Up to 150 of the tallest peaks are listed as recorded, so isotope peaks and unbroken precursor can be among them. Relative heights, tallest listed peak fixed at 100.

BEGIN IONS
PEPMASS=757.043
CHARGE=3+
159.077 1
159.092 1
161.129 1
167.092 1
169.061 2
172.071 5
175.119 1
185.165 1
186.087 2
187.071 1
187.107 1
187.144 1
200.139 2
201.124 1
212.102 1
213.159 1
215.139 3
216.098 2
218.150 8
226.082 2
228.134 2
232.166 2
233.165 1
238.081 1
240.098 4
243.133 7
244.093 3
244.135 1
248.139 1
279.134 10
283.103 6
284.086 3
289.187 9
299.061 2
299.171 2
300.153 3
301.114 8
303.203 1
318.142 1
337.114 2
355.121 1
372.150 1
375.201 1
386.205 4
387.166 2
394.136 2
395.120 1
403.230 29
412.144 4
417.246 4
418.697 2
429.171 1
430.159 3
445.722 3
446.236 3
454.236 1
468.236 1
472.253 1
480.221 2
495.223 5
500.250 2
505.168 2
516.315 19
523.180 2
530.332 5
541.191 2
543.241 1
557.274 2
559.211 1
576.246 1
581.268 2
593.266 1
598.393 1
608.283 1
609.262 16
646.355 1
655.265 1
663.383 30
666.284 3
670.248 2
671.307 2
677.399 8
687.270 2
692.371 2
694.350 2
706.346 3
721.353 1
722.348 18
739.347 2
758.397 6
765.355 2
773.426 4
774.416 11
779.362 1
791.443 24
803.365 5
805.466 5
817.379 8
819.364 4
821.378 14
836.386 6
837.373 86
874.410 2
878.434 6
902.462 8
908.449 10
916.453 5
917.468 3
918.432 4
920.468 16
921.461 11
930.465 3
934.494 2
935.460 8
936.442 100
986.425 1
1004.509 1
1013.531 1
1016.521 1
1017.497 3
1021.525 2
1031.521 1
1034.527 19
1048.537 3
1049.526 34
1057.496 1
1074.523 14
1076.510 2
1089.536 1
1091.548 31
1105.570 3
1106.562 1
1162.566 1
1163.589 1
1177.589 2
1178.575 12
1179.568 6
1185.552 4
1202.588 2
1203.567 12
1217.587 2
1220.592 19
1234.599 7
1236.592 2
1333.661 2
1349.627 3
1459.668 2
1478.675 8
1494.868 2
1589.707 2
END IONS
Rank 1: AFKNQEYSDHKEQFLVER picked at isotope +1 (confidence 0.90)
Elemental formula: C101H150N28O32
Explained intensity: 18%
Backbone bonds with an ion: 7 of 17
Precursor neutral mass: 2268.107 Da (M+1 peak)
Peak assignments: 175.119 -> y1 | 386.205 -> y3-17 | 403.230 -> y3 | 516.315 -> y4 | 646.355 -> y5-17 | 663.383 -> y5 | 694.350 -> y11(2+) | 739.347 -> b12(2+) | 773.426 -> y6-18 | 774.416 -> y6-17 | 791.443 -> y6 | 803.365 -> b13(2+) | 902.462 -> y7-18 | 920.468 -> y7 | 1459.668 -> b12-18

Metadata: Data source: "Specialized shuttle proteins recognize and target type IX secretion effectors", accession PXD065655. The sample was sourced from Flavobacterium johnsoniae. Proteins were subjected to digestion with trypsin. Instrument: Q Exactive Plus. Fragments with a clear isotope pattern were recalculated as singly charged ions.